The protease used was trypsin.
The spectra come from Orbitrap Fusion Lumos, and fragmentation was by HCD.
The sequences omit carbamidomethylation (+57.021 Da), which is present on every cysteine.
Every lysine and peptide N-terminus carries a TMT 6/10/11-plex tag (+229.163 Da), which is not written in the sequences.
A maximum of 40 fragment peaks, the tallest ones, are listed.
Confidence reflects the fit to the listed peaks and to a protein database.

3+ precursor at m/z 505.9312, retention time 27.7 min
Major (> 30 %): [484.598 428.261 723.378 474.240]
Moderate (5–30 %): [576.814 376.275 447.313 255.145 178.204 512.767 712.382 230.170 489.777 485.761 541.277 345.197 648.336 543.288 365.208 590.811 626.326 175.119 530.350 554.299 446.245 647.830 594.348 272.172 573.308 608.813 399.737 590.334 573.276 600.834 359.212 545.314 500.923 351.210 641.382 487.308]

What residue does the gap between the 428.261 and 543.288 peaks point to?
The step is 115.027; aspartate (D) has residue mass 115.027 and matches it.

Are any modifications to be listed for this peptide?
Yes, record oxidation on M6.

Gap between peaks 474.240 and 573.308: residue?
A gap of 99.068 fits valine (V), residue mass 99.068.

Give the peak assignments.
y1 (175.119), tag ion (230.170), y2-NH3 (255.145), y2 (272.172), b1 (345.197), b4++ (365.208), y4 (428.261), a2 (446.245), b2 (474.240), prec-CH4SO+++ (484.598), y9-H2O++ (512.767), y5 (543.288), a3 (545.314), b8++ (573.276), b3 (573.308), y6-CH4SO (626.326), b4-NH3 (712.382), y7-CH4SO (723.378)

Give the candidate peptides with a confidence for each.
DEVRPM[+15.9949]DGVPR (confident, 99%)